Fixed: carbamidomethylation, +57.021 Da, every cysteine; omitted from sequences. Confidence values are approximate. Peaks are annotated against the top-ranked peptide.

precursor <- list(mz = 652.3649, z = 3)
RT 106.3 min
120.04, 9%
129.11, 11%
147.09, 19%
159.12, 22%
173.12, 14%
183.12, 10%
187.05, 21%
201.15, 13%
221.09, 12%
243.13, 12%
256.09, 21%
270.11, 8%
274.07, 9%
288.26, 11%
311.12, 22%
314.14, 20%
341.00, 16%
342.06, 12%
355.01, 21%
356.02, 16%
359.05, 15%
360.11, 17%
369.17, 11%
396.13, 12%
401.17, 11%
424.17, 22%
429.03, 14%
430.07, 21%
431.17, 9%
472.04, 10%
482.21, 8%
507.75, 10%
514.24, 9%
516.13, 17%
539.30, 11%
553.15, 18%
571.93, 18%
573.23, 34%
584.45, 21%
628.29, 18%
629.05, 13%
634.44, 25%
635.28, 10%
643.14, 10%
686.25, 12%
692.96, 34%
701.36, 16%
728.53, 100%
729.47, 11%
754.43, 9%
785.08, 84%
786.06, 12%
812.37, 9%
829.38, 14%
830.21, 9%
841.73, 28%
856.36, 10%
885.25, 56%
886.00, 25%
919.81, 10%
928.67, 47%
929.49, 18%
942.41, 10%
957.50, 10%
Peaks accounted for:
y(1) +K 147.09
y(5) 516.13
y(6) +G 573.23
y(7) +K 701.36
y(8) +Q 829.38
y(11)^2 +EAI 571.93
y(13)^2 +EL 692.96
y(14)^2 +A 728.53
y(15)^2 +L 785.08
y(16)^2 +L 841.73
y(17)^2 +S 885.25
y(18)^2 +S 928.67
b(2) +VS 187.05
b(3) +S 274.07
y(4)-H2O 401.17
y(8)-NH3 812.37
b(3)-H2O 256.09
b(4)-H2O 369.17
b(5)-H2O 482.21
a(2) 159.12
y(9)^2 or b(9)^2 472.04
y(10)^2 or b(10)^2 507.75
y(12)^2 or b(12)^2 628.29
y(9) or b(9) 942.41
y(8) isotope 830.21
Assignment: VSSLLAELEAIQKGPGSQK
Certainty: 99%
Elemental formula: C85H147N23O29; Calculated mass: 1954.0735 Da; Backbone bonds with an ion: 12 of 18; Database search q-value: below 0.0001; Protein match: Transcription termination factor 2 (Ttf2, Q5NC05); Protein positions: 969-987; Species: Mus musculus; Precursor neutral mass: 1954.073 Da

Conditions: Derived from Mus musculus. Conditions of this sample: material: foetal testis; time: embryonic day 16.5; genotype: Spocd1 HA-tagged (Spocd1HA/+); treatment: benzonase; extract: anti-HA immunoprecipitation. Digest: trypsin. The mass spectrometer used was Orbitrap Fusion Lumos, with HCD as the fragmentation method. Fragment m/z values are accurate only to about 0.5.